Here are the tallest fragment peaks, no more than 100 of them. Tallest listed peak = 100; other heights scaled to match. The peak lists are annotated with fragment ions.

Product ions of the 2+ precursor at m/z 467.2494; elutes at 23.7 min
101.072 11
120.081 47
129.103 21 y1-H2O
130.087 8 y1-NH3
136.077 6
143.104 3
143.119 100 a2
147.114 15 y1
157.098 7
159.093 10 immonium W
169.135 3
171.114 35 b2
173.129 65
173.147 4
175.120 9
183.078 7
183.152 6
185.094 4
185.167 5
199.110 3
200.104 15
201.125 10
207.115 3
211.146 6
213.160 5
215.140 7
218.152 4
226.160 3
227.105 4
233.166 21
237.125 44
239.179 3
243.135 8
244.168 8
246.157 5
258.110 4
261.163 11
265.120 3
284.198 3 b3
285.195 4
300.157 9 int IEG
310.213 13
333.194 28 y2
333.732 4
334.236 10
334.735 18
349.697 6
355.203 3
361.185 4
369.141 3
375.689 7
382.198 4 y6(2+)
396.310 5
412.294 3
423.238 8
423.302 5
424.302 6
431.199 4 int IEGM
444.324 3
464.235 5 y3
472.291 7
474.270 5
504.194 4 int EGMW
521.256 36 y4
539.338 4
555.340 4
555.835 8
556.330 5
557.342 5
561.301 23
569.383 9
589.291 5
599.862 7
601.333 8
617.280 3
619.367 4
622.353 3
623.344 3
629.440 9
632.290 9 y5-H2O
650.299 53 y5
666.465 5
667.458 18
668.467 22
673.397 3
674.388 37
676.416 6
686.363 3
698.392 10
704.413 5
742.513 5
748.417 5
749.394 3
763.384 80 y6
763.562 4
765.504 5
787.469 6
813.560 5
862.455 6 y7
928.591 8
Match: AVIEGMWK (firm)
PTMs: none
Formula: C43H68N10O11S
Calculated monoisotopic mass: 932.4790 Da
Intensity explained: 38%
Backbone bonds with an ion: 7 of 7
Protein's organism: Acididesulfobacillus acetoxydans
Measured neutral mass: 932.484 Da
Residues the ladder does not order: none
Likely co-fragmented peptide: FLISEAVR, charge 2, m/z 467.77; its peaks: y1 175.120, b2 261.163, y4 474.270, y5 561.301, y6 674.388, y7 787.469

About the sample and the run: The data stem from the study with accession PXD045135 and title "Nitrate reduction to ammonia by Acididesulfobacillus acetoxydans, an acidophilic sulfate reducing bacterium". Source species: Acididesulfobacillus acetoxydans. Proteins were cut into peptides with trypsin. The spectra come from Orbitrap Exploris 480, and fragmentation was by HCD.